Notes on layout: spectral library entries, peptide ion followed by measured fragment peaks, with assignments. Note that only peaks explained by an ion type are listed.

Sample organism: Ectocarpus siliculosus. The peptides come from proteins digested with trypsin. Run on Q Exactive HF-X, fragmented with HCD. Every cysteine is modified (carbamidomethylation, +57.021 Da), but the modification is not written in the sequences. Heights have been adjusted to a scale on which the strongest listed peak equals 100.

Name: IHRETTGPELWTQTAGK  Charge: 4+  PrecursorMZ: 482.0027
(147.113, 59)[y1]  (159.092, 100)[Imm-W]
(204.134, 24)[y2]  (227.102, 12)[PE internal]
(251.150, 12)[b2]  (275.171, 18)[y3]
(376.220, 30)[y4]  (398.209, 20)[b7(2+)]
(446.735, 13)[b8(2+)]  (487.250, 18)[y5-NH3]
(504.276, 18)[y5]  (511.257, 85)[b9(2+)]
(567.799, 25)[b10(2+)]  (605.326, 50)[y6]
(795.408, 30)[b7]  (1021.504, 28)[b9]
Confidence: 99%

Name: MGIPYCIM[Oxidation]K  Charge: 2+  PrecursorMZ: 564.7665
(84.081, 10)[Imm-K-NH3]  (86.097, 100)[Imm-L/I]
(104.053, 14)[Imm-M]  (129.103, 16)[y1-H2O]
(130.087, 6)[y1-NH3]  (136.076, 36)[Imm-Y]
(147.113, 9)[y1]  (189.069, 42)[b2]
(233.129, 8)[PY-CO internal]  (261.125, 6)[PY internal]
(294.148, 7)[y2]  (302.153, 9)[b3]
(382.195, 7)[y6-CH4SO(2+)]  (414.193, 28)[y6(2+)]
(421.154, 13)[PYC internal]  (567.268, 6)[y4]
(763.381, 22)[y6-CH4SO]  (827.379, 26)[y6]
Confidence: 99%

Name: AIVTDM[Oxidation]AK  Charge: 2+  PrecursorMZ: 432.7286
(72.081, 17)[Imm-V]  (84.081, 12)[Imm-K-NH3]
(86.097, 70)[Imm-L/I]  (88.040, 17)[Imm-D]
(129.102, 24)[y1-H2O]  (147.113, 9)[y1]
(157.134, 100)[a2]  (185.129, 38)[b2]
(201.123, 5)[y2-NH3]  (423.727, 9)[precursor-H2O(2+)]
(480.211, 5)[y4]  (517.262, 11)[y5-CH4SO]
(581.259, 16)[y5]  (616.329, 15)[y6-CH4SO]
(680.328, 17)[y6]
Confidence: 99%

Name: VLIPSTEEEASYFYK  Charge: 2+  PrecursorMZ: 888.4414
(129.103, 14)[y1-H2O]  (130.087, 6)[y1-NH3]
(136.076, 22)[Imm-Y]  (147.113, 13)[y1]
(157.097, 8)[PS-CO internal]  (185.093, 11)[PS internal]
(185.165, 48)[a2]  (213.160, 100)[b2]
(310.177, 11)[y2]  (326.246, 5)[b3]
(415.183, 10)[PSTE internal]  (457.247, 8)[y3]
(544.223, 5)[PSTEE internal]  (620.309, 6)[y4]
(707.343, 8)[y5]  (725.823, 39)[y12(2+)]
(778.379, 9)[y6]  (782.362, 7)[y13(2+)]
(907.414, 8)[y7]  (1036.463, 10)[y8]
(1165.509, 7)[y9]  (1266.554, 10)[y10]
(1353.590, 12)[y11]  (1450.641, 44)[y12]
Confidence: 99%